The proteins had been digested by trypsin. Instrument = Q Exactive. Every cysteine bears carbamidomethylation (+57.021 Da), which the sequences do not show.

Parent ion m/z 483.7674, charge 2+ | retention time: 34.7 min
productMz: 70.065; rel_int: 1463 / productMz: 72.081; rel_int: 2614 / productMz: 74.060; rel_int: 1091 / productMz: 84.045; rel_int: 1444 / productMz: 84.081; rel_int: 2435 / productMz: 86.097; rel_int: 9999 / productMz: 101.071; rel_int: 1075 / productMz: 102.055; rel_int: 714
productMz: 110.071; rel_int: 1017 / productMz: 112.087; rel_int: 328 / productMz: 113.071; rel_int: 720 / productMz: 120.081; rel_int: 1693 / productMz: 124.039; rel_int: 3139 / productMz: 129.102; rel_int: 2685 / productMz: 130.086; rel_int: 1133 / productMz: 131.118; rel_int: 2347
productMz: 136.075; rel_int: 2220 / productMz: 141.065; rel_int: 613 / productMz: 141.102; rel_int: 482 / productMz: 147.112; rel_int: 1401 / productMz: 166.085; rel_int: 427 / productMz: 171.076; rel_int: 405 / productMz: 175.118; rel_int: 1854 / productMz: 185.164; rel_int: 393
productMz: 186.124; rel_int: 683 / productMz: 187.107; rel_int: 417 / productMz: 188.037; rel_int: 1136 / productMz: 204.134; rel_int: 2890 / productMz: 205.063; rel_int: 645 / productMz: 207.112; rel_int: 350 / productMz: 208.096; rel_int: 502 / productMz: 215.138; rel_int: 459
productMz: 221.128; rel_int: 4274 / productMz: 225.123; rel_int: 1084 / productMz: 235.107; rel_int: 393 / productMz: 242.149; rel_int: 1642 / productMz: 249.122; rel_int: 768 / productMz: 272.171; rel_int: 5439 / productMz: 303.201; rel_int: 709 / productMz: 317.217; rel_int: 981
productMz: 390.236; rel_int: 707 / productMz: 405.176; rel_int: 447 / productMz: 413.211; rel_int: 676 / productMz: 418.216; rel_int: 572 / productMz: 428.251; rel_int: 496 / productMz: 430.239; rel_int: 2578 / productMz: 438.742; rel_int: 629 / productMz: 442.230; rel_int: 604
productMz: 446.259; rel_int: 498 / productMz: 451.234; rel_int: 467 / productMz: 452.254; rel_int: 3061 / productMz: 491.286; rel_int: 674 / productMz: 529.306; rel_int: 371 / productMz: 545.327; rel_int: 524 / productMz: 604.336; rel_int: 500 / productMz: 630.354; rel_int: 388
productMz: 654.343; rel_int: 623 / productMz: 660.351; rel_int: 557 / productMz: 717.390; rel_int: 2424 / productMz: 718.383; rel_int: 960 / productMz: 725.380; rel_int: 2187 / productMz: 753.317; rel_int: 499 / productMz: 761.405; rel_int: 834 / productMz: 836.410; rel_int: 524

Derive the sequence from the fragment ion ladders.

The precursor appears at m/z 483.7674 with charge 2+; its neutral mass is 965.520 Da.

y ladder, starting at 19.018 for water plus a proton, read from the C-terminus:
y1 147.112: +128.094 = K
y2 204.134: +57.022 = G
y3 303.201: +99.067 = V
y4 390.236: +87.035 = S
y5 491.286: +101.050 = T
y6 654.343: +163.057 = Y
y7 725.380: +71.037 = A
Going from the last y ion to the whole peptide (MH+): 241.15 = a gap that fits L/I + Q (order open)

That gives [241.15 Da]AYTSVGK; these steps do not settle the rest.

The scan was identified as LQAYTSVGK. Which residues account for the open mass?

241.15: LQ, 241.143 by calculation
Whole peptide: calculated 965.518 Da, measured 965.520.

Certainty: confident
Fragment matches: imm. V at 72.081, imm. T at 74.060, imm. Q-NH3 at 84.045, imm. K-NH3 at 84.081, imm. L/I at 86.097, imm. Q at 101.071, y1-H2O at 129.102, y1-NH3 at 130.086, imm. Y at 136.075, y1 at 147.112, y2-H2O at 186.124, y2-NH3 at 187.107, y2 at 204.134, b2-NH3 at 225.123, b2 at 242.149, y3 at 303.201, y4 at 390.236, y8-H2O^2 at 418.216, y5 at 491.286, y6 at 654.343, y7 at 725.380, y8-NH3 at 836.410